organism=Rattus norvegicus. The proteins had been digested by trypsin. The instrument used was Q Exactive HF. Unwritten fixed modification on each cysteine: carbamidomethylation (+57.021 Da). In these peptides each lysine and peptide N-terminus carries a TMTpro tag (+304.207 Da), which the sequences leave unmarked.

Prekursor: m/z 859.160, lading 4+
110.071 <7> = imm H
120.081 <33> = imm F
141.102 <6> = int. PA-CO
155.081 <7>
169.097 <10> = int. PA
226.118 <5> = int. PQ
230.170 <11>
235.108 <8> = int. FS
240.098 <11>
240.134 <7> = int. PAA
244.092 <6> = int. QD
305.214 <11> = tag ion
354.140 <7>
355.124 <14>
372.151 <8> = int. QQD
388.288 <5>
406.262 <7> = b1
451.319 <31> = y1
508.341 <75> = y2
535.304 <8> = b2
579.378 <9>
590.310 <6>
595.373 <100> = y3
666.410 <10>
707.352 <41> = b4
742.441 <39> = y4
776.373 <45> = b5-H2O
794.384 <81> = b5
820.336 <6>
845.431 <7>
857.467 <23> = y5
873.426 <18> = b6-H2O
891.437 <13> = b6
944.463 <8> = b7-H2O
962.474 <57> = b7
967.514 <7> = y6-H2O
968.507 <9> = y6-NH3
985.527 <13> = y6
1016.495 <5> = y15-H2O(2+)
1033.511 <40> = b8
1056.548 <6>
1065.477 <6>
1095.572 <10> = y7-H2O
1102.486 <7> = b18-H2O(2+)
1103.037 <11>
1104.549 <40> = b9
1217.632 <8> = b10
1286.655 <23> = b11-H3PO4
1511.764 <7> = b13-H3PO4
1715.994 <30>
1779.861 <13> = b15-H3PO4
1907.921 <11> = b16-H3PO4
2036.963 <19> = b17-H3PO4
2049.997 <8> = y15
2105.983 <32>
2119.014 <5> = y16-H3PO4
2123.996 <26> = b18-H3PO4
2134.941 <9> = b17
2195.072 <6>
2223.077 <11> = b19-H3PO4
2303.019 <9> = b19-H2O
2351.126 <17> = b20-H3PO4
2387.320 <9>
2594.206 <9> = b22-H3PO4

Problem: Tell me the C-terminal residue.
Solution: Lysine [K].

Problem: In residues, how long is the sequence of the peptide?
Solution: A total of 26 residues.

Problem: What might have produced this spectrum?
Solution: TEGDSPAAALS(+79.97)PQMHQESVQQDFSGK
How sure: 98%

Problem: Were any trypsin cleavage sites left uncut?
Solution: None.

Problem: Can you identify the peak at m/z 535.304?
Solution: m/z 535.304 corresponds to b2, i.e. the first 2 residues (TE), charge 1+.

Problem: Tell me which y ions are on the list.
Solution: y1, y2, y3, y4, y5, y6 and y15.